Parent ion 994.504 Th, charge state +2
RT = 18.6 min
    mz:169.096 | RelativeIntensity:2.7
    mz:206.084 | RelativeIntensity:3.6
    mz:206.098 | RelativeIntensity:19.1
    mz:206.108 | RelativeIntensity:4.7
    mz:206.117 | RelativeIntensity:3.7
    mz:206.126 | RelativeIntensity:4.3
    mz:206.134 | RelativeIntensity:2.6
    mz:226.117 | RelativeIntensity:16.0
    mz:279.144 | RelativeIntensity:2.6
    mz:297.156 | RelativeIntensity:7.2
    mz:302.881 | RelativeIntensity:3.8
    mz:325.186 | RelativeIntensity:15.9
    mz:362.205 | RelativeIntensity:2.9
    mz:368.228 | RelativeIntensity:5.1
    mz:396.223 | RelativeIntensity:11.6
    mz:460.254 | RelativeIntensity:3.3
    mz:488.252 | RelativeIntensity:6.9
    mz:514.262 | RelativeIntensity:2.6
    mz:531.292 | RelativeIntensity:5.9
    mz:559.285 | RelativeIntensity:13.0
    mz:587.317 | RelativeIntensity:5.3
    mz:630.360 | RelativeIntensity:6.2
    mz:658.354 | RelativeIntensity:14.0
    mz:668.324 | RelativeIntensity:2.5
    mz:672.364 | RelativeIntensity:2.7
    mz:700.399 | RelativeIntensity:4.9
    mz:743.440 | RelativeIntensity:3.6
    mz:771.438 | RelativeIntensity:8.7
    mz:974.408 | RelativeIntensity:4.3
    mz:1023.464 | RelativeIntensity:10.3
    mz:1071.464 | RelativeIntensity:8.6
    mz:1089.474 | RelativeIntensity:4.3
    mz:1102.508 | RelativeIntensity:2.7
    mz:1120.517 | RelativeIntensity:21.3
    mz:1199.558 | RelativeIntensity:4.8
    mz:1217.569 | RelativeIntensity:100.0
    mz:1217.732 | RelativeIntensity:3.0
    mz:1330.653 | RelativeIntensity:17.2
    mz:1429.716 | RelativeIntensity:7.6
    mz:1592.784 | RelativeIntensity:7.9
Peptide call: APQVYVLPPPEEEM(+31.99)TKK - good
Modifications: dioxidation on M14
Chemical formula: C89H142N20O29S
Monoisotopic mass: 1986.9972 Da
Explained intensity: 81%
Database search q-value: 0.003
Annotation:
169.096	b(2)
226.117	int PQ
279.144	b(3)-H2O
297.156	b(3)
325.186	int PQV
362.205	int VYV
368.228	a(4)
396.223	b(4)
488.252	int PQVY
531.292	a(5)
559.285	b(5)
587.317	int PQVYV
630.360	a(6)
658.354	b(6)
668.324	y(5)
700.399	int PQVYVL
743.440	a(7)
771.438	b(7)
1023.464	y(8)
1102.508	y(9)-H2O
1120.517	y(9)
1199.558	y(10)-H2O
1217.569	y(10)
1330.653	y(11)
1429.716	y(12)
1592.784	y(13)

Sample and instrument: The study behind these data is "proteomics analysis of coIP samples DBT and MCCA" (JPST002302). organism=Mus musculus. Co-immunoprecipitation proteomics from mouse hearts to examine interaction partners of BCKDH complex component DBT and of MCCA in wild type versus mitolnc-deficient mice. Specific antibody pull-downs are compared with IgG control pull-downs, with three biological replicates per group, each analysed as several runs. Sample details: genotype: wild type; treatment: anti-MCCA antibody pull-down. Peptides were generated by digestion with trypsin. The fragmentation method was HCD, and the measurements were made on Q Exactive.